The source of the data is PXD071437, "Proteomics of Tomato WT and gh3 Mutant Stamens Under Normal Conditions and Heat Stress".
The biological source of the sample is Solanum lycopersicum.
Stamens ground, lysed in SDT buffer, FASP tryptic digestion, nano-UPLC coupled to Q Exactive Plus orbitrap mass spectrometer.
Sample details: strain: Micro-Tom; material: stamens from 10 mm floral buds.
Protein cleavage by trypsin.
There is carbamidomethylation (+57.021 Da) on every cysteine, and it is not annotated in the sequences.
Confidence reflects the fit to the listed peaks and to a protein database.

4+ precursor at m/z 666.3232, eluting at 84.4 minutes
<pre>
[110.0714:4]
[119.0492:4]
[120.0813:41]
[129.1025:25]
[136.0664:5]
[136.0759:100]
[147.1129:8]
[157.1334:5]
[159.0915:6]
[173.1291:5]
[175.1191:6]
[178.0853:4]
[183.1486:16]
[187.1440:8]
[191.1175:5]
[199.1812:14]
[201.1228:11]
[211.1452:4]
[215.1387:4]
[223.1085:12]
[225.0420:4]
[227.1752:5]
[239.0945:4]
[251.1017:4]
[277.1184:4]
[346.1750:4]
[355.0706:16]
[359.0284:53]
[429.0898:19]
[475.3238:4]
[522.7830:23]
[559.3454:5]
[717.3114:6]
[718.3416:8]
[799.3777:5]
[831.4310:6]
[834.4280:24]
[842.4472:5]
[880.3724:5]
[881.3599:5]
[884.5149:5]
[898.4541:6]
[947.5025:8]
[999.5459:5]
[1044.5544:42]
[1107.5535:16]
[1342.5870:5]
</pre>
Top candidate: YSLFDPCKEMAYIPLDEDTKVK [90%]
Calculated mass: 2661.2706 Da; Precursor mass error: -2.6 ppm; Measured neutral mass: 2661.264 Da; Order not shown by the fragments: Y1-S2, L3-A11, Y12-I13, D16-D18, T19-V21
Peak assignments: imm. F 120.0813 | y1-H2O 129.1025 | imm. Y 136.0759 | y1 147.1129 | int SL-CO 173.1291 | int IP-CO 183.1486 | int SL 201.1228 | int IP 211.1452 | a2 223.1085 | b2 251.1017 | b3-H2O 346.1750 | y4 475.3238 | y9^2+ 522.7830 | y7 834.4280 | y8 947.5025 | y9 1044.5544 | b11 1342.5870